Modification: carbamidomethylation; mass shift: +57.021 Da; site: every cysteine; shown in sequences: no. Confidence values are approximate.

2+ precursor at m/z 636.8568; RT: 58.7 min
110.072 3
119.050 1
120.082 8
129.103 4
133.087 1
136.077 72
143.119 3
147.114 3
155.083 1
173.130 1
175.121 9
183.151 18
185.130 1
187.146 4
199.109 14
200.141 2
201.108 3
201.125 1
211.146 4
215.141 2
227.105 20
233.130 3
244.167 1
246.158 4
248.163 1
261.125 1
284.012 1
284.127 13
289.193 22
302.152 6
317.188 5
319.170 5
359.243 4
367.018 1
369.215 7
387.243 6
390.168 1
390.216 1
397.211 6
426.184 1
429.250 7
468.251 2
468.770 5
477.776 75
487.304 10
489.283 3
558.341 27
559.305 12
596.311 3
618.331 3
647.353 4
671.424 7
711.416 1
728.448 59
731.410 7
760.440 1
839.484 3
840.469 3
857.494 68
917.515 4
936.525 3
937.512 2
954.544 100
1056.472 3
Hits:
#1 [Acetyl]-LYPEGLAQLAR - 99%
Modifications: acetylation on the N-terminus
Elemental formula: C58H93N15O17
Mass error: +9.2 ppm
Explained intensity: 79%
Backbone bonds with an ion: 10 of 10
Marked peaks:
immonium Y 136.077
y1 175.121
internal-LA 185.130
internal-PE-CO 199.109
internal-PE 227.105
internal-YP-CO 233.130
y2 246.158
internal-YP 261.125
internal-PEG 284.127
b2 319.170
y3 359.243
internal-YPE 390.168
internal-PEGL 397.211
y8²⁺ 429.250
internal-PEGLA 468.251
y9-H2O²⁺ 468.770
y9²⁺ 477.776
y4 487.304
y5 558.341
y10²⁺ 559.305
internal-PEGLAQ 596.311
y6 671.424
y7-NH3 711.416
y7 728.448
y8-H2O 839.484
y8-NH3 840.469
y8 857.494
y9-NH3 937.512
y9 954.544

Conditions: Source species: Homo sapiens. Proteins were subjected to digestion with trypsin. The experiment used HCD for fragmentation.